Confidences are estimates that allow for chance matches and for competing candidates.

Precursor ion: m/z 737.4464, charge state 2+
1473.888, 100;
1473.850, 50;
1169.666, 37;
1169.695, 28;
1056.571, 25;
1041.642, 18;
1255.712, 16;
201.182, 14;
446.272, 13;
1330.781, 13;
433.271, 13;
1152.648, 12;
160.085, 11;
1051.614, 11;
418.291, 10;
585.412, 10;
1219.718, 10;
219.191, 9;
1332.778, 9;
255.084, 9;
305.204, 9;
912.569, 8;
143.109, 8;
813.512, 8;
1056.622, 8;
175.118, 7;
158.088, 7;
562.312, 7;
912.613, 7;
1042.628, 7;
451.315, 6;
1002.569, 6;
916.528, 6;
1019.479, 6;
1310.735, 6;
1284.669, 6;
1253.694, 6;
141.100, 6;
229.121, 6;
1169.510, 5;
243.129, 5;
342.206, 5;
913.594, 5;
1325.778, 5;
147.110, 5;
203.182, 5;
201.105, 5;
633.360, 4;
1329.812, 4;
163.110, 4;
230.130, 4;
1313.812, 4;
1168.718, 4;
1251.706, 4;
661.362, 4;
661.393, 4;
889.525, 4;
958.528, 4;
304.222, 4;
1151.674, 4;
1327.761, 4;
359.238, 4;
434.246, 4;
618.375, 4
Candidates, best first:
* (itraq8)-QEVVELLLAR: 90%
Modified residues: an iTRAQ 8-plex tag on the N-terminus | Elemental formula: C59[13C]7H116N17[15N]O19 | Mass error: -5.9 ppm | Bonds covered: 7 of 9 | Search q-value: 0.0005 | From protein: Ankyrin repeat domain-containing protein 17 (Ankrd17, Q99NH0) | Location: 1159-1168 | Species: Mus musculus | Neutral mass: 1472.878 Da
Peak assignments: 175.12 = y(1), 359.24 = y(3), 433.27 = b(1), 562.31 = b(2), 585.41 = y(5), 661.39 = b(3), 813.51 = y(7), 1002.57 = b(6), 1041.64 = y(9), 1473.89 = precursor

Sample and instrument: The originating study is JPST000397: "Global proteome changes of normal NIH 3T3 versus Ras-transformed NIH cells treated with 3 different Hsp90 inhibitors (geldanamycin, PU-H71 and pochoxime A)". In terms of species, the sample is from Mus musculus. Sample details: material: cultured fibroblast cells; time: 24 h treatment; medium: DMEM with 10% fetal bovine serum; mixed in run: normal NIH-3T3 and Ras-transformed NIH-3T3 cells treated with vehicle (DMSO), geldanamycin, PU-H71 or pochoxime A. Cleaved with trypsin. The mass spectrometer used for acquisition was TripleTOF 5600.